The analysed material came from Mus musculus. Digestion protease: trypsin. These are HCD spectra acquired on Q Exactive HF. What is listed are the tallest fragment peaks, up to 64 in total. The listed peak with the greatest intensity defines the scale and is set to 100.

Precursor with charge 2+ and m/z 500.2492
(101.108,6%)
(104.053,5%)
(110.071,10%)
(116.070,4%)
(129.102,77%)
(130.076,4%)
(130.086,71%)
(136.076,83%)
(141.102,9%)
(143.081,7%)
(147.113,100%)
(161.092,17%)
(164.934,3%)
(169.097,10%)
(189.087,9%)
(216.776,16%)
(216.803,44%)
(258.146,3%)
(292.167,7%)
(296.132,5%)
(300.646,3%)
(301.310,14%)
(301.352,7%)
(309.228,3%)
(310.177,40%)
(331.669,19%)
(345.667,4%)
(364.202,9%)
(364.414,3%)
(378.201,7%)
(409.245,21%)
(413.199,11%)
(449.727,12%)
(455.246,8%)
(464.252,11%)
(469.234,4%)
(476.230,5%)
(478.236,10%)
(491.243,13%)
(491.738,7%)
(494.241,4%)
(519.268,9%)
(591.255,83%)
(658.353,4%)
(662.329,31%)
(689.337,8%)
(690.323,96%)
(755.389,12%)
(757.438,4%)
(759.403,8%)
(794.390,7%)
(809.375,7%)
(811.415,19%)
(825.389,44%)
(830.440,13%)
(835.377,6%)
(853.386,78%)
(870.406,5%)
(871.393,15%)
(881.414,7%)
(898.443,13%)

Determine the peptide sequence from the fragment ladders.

Neutral mass 998.484 Da (precursor m/z 500.2492, 2+).

The y series is read from the C-terminus and starts from water plus a proton (19.018):
y1 147.113: +128.095 = K
y2 310.177: +163.064 = Y
y3 409.245: +99.068 = V
y 811.415: +402.170 = a gap that this step does not resolve
y 898.443: +87.028 = S
Step from the last y ion to MH+: 101.05 = T

The b ions, taken from the N-terminus, build up from a proton (1.007):
b2 189.087: +188.080 = a gap consistent with G + M, or S + T
b4 476.230: +287.143 = a gap consistent with M + R, or T + W
b5 591.255: +115.025 = D
b6 690.323: +99.068 = V
b7 853.386: +163.063 = Y
Difference between MH+ less water and the last b ion: 128.09 = K

These singly charged ions give only part of the sequence: TS[gap 287.143]DVYK.

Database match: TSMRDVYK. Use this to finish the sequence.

MR accounts for the 287.143 gap (calc. 287.142).
Total: 998.486 Da calculated, 998.484 Da from the precursor.

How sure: 0.99
Annotation:
immonium K: 101.108
immonium M: 104.053
y1-H2O: 129.102
y1-NH3: 130.086
immonium Y: 136.076
y1: 147.113
a2: 161.092
b2: 189.087
y2-H2O: 292.167
b5(2+): 296.132
y2: 310.177
b6(2+): 345.667
y3: 409.245
y7(2+): 449.727
b4: 476.230
precursor-H2O(2+): 491.243
precursor-NH3(2+): 491.738
b5: 591.255
a6: 662.329
b6: 690.323
y6-NH3: 794.390
y6: 811.415
a7: 825.389
b7-H2O: 835.377
b7: 853.386
y7-NH3: 881.414
y7: 898.443